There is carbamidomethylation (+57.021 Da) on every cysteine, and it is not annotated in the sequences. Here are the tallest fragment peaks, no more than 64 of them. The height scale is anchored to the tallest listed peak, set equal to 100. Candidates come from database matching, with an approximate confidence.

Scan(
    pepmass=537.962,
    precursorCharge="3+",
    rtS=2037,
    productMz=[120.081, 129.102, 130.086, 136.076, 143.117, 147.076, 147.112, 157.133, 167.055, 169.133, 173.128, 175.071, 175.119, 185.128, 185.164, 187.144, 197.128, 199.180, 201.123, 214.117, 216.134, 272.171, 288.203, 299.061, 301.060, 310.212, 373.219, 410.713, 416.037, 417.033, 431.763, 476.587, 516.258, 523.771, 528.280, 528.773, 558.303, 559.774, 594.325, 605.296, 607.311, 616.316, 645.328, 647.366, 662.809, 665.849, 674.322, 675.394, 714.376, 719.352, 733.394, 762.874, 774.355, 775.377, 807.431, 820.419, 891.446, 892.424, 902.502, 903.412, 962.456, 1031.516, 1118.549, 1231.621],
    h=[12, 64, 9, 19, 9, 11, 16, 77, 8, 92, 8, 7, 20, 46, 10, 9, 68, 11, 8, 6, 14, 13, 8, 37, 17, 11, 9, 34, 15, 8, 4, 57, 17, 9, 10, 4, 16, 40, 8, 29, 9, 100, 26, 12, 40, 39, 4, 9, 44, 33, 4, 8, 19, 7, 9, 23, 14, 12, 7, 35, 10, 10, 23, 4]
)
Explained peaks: y1 +R at 175.119 | y2 +P at 272.171 | y3 +T at 373.219 | y5 +GQ at 558.303 | y6 +S at 645.328 | y8 +EE at 903.412 | y9 +K at 1031.516 | y9++ at 516.258 | y10 +S at 1118.549 | y10++ at 559.774 | y11 +I at 1231.621 | y11++ at 616.316 | y12++ +V at 665.849 | y13++ +P at 714.376 | y13+++ at 476.587 | b2 +AL at 185.128 | y11-H2O++ at 607.311 | a2 at 157.133 | LPV internal at 310.212
Leading candidate: ALPVISKEESGQTPR (confident)
Modifications: none
Chemical formula: C69H118N20O24
Intensity explained: 44%
Protein match: Eukaryotic translation initiation factor 3 subunit C (A0A7M7QF20)
Position in protein: 87-101
Organism: Nasonia vitripennis

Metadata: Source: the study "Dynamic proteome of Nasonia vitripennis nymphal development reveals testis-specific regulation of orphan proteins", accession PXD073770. The sample material stems from Nasonia vitripennis. Proteins were digested with trypsin. Which instrument? Q Exactive HF.